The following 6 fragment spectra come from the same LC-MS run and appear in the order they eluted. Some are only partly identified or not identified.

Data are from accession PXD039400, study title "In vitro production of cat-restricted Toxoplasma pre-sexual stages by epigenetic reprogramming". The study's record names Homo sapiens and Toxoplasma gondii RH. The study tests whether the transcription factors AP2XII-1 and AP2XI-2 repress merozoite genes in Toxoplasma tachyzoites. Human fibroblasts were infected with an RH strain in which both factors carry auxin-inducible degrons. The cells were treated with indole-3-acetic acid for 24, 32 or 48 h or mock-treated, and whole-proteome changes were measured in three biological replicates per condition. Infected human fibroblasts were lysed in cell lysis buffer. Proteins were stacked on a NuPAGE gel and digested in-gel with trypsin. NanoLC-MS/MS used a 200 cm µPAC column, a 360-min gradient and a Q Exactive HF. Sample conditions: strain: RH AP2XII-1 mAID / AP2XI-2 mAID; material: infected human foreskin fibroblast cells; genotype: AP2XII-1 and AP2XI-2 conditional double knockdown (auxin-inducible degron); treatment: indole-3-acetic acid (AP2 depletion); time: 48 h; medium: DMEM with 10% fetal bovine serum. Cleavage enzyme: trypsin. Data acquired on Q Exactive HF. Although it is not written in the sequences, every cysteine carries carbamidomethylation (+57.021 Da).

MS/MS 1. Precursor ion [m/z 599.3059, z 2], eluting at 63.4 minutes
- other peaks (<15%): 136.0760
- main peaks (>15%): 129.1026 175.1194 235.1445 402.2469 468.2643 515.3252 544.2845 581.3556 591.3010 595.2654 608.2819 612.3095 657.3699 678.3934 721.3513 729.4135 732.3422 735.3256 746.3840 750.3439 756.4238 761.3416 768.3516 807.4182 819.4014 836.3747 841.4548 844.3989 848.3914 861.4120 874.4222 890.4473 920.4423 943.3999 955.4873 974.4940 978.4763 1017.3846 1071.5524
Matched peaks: 678.3934 y_6; 841.4548 y_7; 955.4873 y_8; 515.3252 y_5; 175.1194 y_1; 402.2469 y_4; 136.0760 immonium Y
Leading candidate: AGNNYYLAGVR - firm, 99%
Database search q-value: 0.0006

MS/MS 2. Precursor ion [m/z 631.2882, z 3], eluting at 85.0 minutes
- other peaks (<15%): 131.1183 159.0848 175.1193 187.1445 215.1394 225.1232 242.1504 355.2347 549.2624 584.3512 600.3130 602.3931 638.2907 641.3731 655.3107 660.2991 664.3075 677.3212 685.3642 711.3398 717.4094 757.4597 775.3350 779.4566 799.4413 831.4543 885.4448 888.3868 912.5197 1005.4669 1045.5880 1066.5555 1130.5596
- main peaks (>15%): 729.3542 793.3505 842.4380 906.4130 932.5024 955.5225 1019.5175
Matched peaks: 1005.4669 y_9; 549.2624 y_5; 677.3212 y_6; 888.3868 y_8-H2O; 175.1193 y_1; 660.2991 y_6-NH3; 775.3350 y_7-NH3
Leading candidate: DAVTAGADWVNDQTGESR - tentative, 60%
Another precursor seems to contribute: TIITNDGATILK (2+), giving 215.1394 b_2; 717.4094 y_7; 831.4543 y_8; 932.5024 y_9; 1045.5880 y_10

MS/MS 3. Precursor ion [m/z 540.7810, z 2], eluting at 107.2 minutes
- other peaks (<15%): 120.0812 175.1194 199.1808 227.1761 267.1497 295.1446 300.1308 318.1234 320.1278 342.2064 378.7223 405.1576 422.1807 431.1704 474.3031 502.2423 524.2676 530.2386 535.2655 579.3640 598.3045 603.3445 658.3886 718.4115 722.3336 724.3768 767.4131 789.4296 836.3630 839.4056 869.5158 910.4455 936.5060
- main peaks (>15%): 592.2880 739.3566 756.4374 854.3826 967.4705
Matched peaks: 854.3826 y_7; 739.3566 y_6; 967.4705 y_8; 592.2880 y_5; 199.1808 a_2; 120.0812 immonium F; 535.2655 y_4; 422.1807 y_3; 405.1576 y_3-NH3; 175.1194 y_1; 342.2064 b_3; 722.3336 y_6-NH3; 227.1761 b_2; 318.1234 y_2-NH3
Leading candidate: IIDFGLSCR - firm, 99%
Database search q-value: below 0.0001

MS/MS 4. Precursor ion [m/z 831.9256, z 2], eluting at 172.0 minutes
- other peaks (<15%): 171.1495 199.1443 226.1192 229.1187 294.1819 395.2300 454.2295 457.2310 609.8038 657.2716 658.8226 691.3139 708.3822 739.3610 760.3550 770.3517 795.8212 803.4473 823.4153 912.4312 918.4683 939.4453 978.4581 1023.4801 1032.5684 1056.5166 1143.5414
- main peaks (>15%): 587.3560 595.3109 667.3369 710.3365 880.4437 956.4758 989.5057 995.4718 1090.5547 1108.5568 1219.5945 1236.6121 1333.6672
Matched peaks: 1108.5568 y_10; 995.4718 y_9; 1333.6672 y_12; 880.4437 y_8; 1219.5945 y_11-NH3; 667.3369 y_12^2+; 710.3365 y_6; 595.3109 y_5; 1236.6121 y_11; 226.1192 internal PQ; 294.1819 y_2; 658.8226 y_12-NH3^2+; 199.1443 b_2; 454.2295 internal PQID; 609.8038 y_11-H2O^2+; 395.2300 y_3; 171.1495 a_2; 229.1187 internal ID; 823.4153 y_7
Leading candidate: VVMPQIDGIDAETFK - firm, 99%
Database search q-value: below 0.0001

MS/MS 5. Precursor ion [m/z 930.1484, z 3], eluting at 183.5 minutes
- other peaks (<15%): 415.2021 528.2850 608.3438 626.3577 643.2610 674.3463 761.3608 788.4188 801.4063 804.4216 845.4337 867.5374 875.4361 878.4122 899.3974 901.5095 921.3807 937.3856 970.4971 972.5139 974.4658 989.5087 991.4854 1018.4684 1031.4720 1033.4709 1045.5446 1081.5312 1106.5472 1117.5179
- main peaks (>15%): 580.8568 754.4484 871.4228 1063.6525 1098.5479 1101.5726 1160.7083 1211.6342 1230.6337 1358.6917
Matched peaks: 754.4484 y_7; 1160.7083 y_11; 580.8568 y_11^2+; 1063.6525 y_10; 867.5374 y_8; 415.2021 b_4-H2O; 608.3438 internal PPNSVL; 528.2850 b_5-H2O
Leading candidate: AM[Oxidation]LTIQPDYGYGASGSPPVIPPNSVLK - tentative, 60%

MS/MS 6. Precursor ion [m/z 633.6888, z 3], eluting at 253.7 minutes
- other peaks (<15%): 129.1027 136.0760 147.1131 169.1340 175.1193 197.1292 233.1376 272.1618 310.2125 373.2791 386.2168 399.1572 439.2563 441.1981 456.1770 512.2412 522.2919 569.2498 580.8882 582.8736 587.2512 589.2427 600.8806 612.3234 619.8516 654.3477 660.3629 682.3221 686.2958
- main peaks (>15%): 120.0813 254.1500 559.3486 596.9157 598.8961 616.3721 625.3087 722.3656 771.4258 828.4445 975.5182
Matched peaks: 828.4445 y_8; 771.4258 y_7; 975.5182 y_9; 559.3486 y_5; 254.1500 b_3-H2O; 120.0813 immonium F; 169.1340 internal PV-CO; 197.1292 internal PV; 386.2168 y_7^2+; 439.2563 internal PVIE; 373.2791 y_3; 129.1027 y_1-H2O; 147.1131 y_1; 310.2125 internal VIP; 272.1618 b_3
Leading candidate: ATVIPVIETFGPDGELLK - good, 90%
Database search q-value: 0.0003